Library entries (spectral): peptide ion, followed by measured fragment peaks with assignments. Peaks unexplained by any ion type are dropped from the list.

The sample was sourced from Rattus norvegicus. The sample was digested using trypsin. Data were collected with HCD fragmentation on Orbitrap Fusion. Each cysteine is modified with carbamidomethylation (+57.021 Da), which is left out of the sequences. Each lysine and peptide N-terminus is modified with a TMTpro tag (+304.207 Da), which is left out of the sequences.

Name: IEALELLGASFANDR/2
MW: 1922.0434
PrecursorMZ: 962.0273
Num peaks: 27
120.081 15 imm. F
158.092 14 y1-NH3
175.119 97 y1
273.120 11 y2-NH3
305.215 69 cleaved tag
387.162 20 y3-NH3
390.304 58 a1
404.190 12 y3
418.299 100 b1
475.226 14 y4
519.346 14 a2
547.341 58 b2
618.378 57 b3
709.327 26 y6
731.463 34 b4
837.385 46 y8
860.504 85 b5
950.467 25 y9
953.025 15 p-H2O++
973.588 53 b6
1063.552 56 y10
1143.690 13 b8
1192.593 38 y11
1305.676 28 y12
1376.710 24 y13
1377.717 26 y13 M+1
1505.757 36 y14
Assignment confidence: very high

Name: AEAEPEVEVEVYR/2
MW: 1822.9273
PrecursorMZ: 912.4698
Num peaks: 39
136.076 5 imm. Y
158.092 6 y1-NH3
175.119 41 y1
199.108 5 internal-EP-CO
227.103 18 internal-EP
229.118 16 internal-EV
305.214 23 cleaved tag
321.156 19 y2-NH3
326.171 16 internal-PEV
328.187 5 internal-VEV
338.182 11 y2
348.257 17 a1
358.161 6 internal-EVE
376.252 41 b1
420.224 6 y3-NH3
437.251 38 y3
455.214 25 internal-EPEV
457.230 6 internal-EVEV
477.299 8 a2
505.294 37 b2
548.337 6 a3
554.282 9 internal-PEVEV
566.293 8 y4
576.331 32 b3
665.362 40 y5
677.379 15 a4
683.325 14 internal-PEVEVE
705.374 84 b4
794.404 7 y6
893.472 30 y7
903.467 6 p-H2O++
931.469 27 b6
1030.537 10 b7
1119.568 100 y9
1159.580 12 b8
1248.611 14 y10
1319.647 33 y11
1387.690 6 b10
1448.689 19 y12
Assignment confidence: very high

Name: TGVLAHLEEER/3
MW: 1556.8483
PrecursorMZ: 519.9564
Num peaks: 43
158.092 8 y1-NH3
175.119 42 y1
181.108 7 internal-AH-CO
209.103 16 internal-AH
215.139 13 internal-LE-CO
223.155 17 internal-HL-CO
241.082 4 internal-EE-H2O
243.134 6 internal-LE
251.150 15 internal-HL
259.092 3 internal-EE
287.135 6 y2-NH3
304.161 48 y2
305.214 5 cleaved tag
322.187 11 internal-LAH
362.182 5 internal-HLE-H2O
372.176 3 internal-LEE
380.192 2 internal-HLE
406.262 12 b1
406.698 32 y6++
433.204 18 y3
442.217 4 y7++
442.270 11 b6++
445.273 3 b2-H2O
463.283 55 b2
498.759 2 y8++
498.811 3 b7++
509.235 4 internal-HLEE
534.357 31 a3
544.236 7 y4-H2O
562.246 40 y4
562.352 100 b3
563.332 3 b8++
647.440 6 a4
658.304 3 y5-NH3
675.330 75 y5
675.435 53 b4
718.477 3 a5
746.473 47 b5
795.363 3 y6-NH3
812.389 36 y6
883.426 26 y7
996.510 12 y8
1152.600 7 y10
Assignment confidence: very high